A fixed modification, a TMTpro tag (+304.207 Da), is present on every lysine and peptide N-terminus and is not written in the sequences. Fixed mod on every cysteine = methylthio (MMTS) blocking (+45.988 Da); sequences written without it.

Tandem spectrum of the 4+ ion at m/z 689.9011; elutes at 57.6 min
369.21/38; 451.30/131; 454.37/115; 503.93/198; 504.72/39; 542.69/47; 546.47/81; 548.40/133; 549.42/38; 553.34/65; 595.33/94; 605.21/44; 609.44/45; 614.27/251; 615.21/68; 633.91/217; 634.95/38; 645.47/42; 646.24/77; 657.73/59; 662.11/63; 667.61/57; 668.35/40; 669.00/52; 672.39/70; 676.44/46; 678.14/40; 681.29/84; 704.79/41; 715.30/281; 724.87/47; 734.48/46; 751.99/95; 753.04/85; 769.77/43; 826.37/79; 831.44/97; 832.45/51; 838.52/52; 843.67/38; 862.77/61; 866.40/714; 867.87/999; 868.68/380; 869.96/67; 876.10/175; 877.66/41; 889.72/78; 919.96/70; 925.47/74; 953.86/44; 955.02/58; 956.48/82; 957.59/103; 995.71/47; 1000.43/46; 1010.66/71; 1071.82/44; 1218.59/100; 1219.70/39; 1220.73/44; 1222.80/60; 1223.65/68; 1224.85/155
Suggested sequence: KAVVVCPKDEDYK - 99%
Calculated mass: 2755.5759 Da
Precursor error: -0.2 ppm
Matched intensity: 26%
Backbone bonds with an ion: 8 of 12
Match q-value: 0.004
Order taken from the database: A2-V3, V5-C6, K8-D9, E10-D11
Peak assignments:
369.21/38 ?; 451.30/131 y1+; 454.37/115 b3++; 503.93/198 b4++; 504.72/39 ?; 542.69/47 ?; 546.47/81 ?; 548.40/133 ?; 549.42/38 ?; 553.34/65 ?; 595.33/94 ?; 605.21/44 ?; 609.44/45 ?; 614.27/251 y2+; 615.21/68 y2+ isotope; 633.91/217 b9+++; 634.95/38 ?; 645.47/42 ?; 646.24/77 ?; 657.73/59 ?; 662.11/63 ?; 667.61/57 ?; 668.35/40 ?; 669.00/52 ?; 672.39/70 ?; 676.44/46 b7++; 678.14/40 ?; 681.29/84 ?; 704.79/41 ?; 715.30/281 b11+++; 724.87/47 ?; 734.48/46 ?; 751.99/95 y7++; 753.04/85 ?; 769.77/43 ?; 826.37/79 ?; 831.44/97 ?; 832.45/51 ?; 838.52/52 ?; 843.67/38 ?; 862.77/61 ?; 866.40/714 ?; 867.87/999 ?; 868.68/380 ?; 869.96/67 ?; 876.10/175 y9++; 877.66/41 ?; 889.72/78 ?; 919.96/70 ?; 925.47/74 y10++; 953.86/44 ?; 955.02/58 ?; 956.48/82 y5-NH3+; 957.59/103 ?; 995.71/47 ?; 1000.43/46 ?; 1010.66/71 y12++; 1071.82/44 ?; 1218.59/100 ?; 1219.70/39 ?; 1220.73/44 ?; 1222.80/60 ?; 1223.65/68 ?; 1224.85/155 ?

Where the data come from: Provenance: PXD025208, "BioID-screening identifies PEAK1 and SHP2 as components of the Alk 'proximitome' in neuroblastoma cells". The sample originates from Homo sapiens. Recorded for this sample: strain: neuroblastoma cell line expressing inducible ALK-BirA*; material: cells; extract: streptavidin pull-down of biotinylated proteins. Enzymatic digestion was performed using trypsin. Spectra from Orbitrap Fusion Lumos, fragmentation method CID. Expect fragment mass errors of up to 0.5 m/z.